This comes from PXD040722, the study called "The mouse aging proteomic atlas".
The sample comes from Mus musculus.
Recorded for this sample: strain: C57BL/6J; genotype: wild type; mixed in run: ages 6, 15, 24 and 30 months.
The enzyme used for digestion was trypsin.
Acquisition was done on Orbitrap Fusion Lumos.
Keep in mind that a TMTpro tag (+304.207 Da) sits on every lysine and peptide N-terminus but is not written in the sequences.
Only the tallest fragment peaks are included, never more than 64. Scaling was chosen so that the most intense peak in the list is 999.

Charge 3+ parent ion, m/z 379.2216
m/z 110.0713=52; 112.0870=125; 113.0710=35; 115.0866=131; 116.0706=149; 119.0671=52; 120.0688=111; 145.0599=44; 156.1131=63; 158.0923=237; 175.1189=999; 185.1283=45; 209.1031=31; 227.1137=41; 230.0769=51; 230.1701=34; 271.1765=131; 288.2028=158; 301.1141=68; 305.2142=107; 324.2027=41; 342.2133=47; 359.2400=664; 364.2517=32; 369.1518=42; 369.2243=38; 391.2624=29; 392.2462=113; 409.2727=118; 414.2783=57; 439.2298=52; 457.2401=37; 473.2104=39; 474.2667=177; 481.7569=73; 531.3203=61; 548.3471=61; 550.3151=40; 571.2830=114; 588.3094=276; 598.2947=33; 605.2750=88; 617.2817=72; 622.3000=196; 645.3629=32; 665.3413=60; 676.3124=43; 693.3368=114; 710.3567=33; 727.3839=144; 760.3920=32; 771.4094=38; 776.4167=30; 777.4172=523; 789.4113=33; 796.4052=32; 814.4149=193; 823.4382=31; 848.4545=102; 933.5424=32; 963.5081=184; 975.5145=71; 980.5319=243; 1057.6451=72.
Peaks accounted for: [(175.1189, "y1"), (288.2028, "y2"), (359.2400, "y3"), (474.2667, "y4"), (588.3094, "y5"), (392.2462, "b1"), (548.3471, "b2"), (777.4172, "b4"), (848.4545, "b5"), (158.0923, "y1-NH3"), (271.1765, "y2-NH3"), (342.2133, "y3-NH3"), (457.2401, "y4-NH3"), (571.2830, "y5-NH3"), (727.3839, "y6-NH3"), (531.3203, "b2-NH3"), (645.3629, "b3-NH3"), (760.3920, "b4-NH3"), (364.2517, "a1"), (185.1283, "internal AI"), (230.0769, "internal ND"), (301.1141, "internal NDA"), (112.0870, "imm. R-NH3"), (305.2142, "whole tag")]
Putative peptide: SRNDAIR
Reliability: low
Lower-ranked matches: SRNDALR (low)
These differ only by I and L, which have the same mass.